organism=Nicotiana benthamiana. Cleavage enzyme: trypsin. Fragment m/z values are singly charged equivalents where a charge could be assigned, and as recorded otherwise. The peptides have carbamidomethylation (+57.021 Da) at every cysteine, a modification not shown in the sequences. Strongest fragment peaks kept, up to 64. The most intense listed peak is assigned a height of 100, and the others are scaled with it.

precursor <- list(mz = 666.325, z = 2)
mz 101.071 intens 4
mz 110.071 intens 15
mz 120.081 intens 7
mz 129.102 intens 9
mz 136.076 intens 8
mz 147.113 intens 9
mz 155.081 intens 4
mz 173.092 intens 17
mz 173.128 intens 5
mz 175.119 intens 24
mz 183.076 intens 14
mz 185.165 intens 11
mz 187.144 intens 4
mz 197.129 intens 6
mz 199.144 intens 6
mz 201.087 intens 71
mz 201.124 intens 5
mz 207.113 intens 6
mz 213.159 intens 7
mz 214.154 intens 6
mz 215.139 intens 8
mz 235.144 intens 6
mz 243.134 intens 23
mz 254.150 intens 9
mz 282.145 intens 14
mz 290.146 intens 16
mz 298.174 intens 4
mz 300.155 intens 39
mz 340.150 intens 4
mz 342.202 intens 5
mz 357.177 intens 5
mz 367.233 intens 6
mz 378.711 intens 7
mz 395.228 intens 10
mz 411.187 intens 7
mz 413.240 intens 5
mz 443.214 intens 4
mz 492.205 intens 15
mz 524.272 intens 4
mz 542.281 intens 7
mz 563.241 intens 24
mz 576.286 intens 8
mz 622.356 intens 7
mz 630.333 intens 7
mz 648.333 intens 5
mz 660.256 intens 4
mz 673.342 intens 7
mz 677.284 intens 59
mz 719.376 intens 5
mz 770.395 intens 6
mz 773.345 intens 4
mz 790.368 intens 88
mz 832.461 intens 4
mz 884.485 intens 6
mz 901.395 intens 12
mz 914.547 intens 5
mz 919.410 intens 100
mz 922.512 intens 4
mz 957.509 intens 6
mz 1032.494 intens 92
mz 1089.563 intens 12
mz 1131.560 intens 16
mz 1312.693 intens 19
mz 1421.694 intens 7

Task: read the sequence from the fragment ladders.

In neutral form, the 2+ precursor at m/z 666.325 has a mass of 1330.635 Da.

The y series goes from the C-terminus, and its starting value is water plus a proton (19.018):
y1 175.119: +156.101 = R
y2 290.146: +115.027 = D
y4 492.205: +202.059 = a gap that could be A + M, or D + S
y5 563.241: +71.036 = A
y6 677.284: +114.043 = N
y7 790.368: +113.084 = L/I
y8 919.410: +129.042 = E
y9 1032.494: +113.084 = L/I
y10 1131.560: +99.066 = V
Mass difference, last y ion to MH+: 200.08 = a gap that could be A + E

b series read N-terminus first; origin at a proton (1.007):
b2 201.087: +200.080 = a gap that could be A + E
b3 300.155: +99.068 = V
b4 413.240: +113.085 = L/I
b5 542.281: +129.041 = E

The steps fix [gap 200.080]VLELNA[gap 202.059]DR, where a mass stands for residues that they leave open. Mass does not tell L from I, so L stands for either.

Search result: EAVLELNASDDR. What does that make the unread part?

The gap of 200.080 is EA, calculated 200.080.
The gap of 202.059 is SD, calculated 202.059.
Calculated mass 1330.636 Da; observed 1330.635 Da.

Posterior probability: 99%
Annotation:
ion	m/z
y1	175.119
y2	290.146
y4	492.205
y5	563.241
y6	677.284
y7	790.368
y8	919.410
y9	1032.494
y10	1131.560
b2	201.087
b3	300.155
b4	413.240
b5	542.281
y6-NH3	660.256
y7-NH3	773.345
y8-H2O	901.395
b2-H2O	183.076
b3-H2O	282.145
b4-H2O	395.228
b5-H2O	524.272
a2	173.092
internal VL-CO	185.165
internal VL	213.159
internal LE-CO	215.139
internal LE	243.134
internal VLE	342.202
internal ELN	357.177